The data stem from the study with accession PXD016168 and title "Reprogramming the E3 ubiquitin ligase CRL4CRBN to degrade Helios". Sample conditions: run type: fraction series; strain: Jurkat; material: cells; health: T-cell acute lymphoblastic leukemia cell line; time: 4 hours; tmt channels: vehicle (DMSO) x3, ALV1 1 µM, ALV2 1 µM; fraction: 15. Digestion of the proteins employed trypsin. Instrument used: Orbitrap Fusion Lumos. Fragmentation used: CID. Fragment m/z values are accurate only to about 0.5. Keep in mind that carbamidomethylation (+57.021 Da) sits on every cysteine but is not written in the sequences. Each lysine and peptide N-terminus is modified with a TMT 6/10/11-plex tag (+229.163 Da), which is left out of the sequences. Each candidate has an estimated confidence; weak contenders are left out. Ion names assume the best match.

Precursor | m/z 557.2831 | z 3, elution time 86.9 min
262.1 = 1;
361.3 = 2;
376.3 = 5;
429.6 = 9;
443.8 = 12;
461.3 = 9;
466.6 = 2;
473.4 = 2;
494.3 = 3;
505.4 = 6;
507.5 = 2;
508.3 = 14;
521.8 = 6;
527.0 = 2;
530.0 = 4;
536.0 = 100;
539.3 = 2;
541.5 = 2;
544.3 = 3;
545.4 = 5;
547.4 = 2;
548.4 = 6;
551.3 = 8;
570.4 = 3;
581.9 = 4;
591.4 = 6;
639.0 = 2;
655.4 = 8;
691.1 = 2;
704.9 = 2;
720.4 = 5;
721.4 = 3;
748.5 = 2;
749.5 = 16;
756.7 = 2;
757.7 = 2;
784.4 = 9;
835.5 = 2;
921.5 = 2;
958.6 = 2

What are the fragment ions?
361.3 = y3+, 655.4 = y5+, 784.4 = y6+, 921.5 = y7+, 461.3 = y7++, 505.4 = b2+, 749.5 = b4+, 443.8 = b5++, 581.9 = b7++, 704.9 = b9++, 748.5 = b10++, 508.3 = y4+ or b6++

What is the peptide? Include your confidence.
QFPFHEM(+15.99)FVSR
Assignment confidence: 99%

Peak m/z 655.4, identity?
m/z 655.4 is assigned as y5+, that is, the last 5 residues (MFVSR), charge 1+.

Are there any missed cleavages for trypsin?
Zero.

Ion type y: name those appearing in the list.
y3, y5, y6 and y7.